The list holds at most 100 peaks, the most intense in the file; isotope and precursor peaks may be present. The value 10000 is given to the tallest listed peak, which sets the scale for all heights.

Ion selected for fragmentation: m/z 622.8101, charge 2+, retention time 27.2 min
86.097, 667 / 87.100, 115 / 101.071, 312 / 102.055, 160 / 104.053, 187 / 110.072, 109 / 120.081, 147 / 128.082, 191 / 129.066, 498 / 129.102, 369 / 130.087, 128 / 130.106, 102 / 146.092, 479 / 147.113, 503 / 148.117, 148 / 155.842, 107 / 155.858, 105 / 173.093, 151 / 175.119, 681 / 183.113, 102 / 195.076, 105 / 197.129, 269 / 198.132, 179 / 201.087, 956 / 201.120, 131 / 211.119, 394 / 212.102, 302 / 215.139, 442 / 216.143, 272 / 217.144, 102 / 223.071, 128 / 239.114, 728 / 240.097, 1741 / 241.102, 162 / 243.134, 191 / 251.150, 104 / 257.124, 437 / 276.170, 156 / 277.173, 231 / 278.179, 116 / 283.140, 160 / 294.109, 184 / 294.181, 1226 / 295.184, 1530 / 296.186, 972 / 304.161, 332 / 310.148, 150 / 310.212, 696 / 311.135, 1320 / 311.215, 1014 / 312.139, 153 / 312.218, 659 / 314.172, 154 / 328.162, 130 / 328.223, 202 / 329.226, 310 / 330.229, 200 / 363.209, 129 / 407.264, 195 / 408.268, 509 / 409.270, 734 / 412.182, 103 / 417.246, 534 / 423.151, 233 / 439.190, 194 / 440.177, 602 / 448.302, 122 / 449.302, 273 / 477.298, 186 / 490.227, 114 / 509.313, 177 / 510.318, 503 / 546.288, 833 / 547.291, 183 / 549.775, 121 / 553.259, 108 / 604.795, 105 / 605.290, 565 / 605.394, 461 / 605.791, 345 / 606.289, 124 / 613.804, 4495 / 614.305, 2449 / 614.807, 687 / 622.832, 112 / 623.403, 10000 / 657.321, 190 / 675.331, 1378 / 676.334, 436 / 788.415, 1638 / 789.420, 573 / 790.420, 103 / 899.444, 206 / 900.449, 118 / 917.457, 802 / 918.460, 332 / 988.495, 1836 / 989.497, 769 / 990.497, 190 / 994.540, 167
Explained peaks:
175.12: y1
304.16: y2
417.25: y3
546.29: y4
675.33: y5
788.42: y6
917.46: y7
988.50: y8
257.12: b2
328.16: b3
657.32: y5-H2O
899.44: y7-H2O
549.78: y9-H2O^2
239.11: b2-H2O
240.10: b2-NH3
310.15: b3-H2O
311.14: b3-NH3
439.19: b4-H2O
440.18: b4-NH3
553.26: b5-NH3
101.07: a1
613.80: p-H2O^2
173.09: internal AE-CO
201.09: internal AE
215.14: internal EL-CO
243.13: internal EL
314.17: internal AEL
86.10: imm(L/I)
102.06: imm(E)
87.10: imm(L/I) iso1
241.10: b2-NH3 iso1
312.14: b3-NH3 iso1
547.29: y4 iso1
614.31: p-H2O^2 iso1
614.81: p-H2O^2 iso2
676.33: y5 iso1
789.42: y6 iso1
790.42: y6 iso2
900.45: y7-H2O iso1
918.46: y7 iso1
989.50: y8 iso1
990.50: y8 iso2
Top hit: QQAELEELER (prob. 0.99)
PTMs: none
Elemental formula: C51H85N15O21
Precursor mass error: +1.0 ppm
Explained intensity: 50%
Bond coverage: 8 of 9
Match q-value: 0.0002
Source protein: Uncharacterized protein (PSYICH_LOCUS8518, A0A9P0GG61)
Species: Psylliodes chrysocephalus
Residues the ladder does not order: none

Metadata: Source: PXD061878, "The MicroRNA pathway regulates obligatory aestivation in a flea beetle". Source species: Psylliodes chrysocephalus. Proteins were subjected to digestion with trypsin. The measurements used Q Exactive as the mass spectrometer and HCD for fragmentation.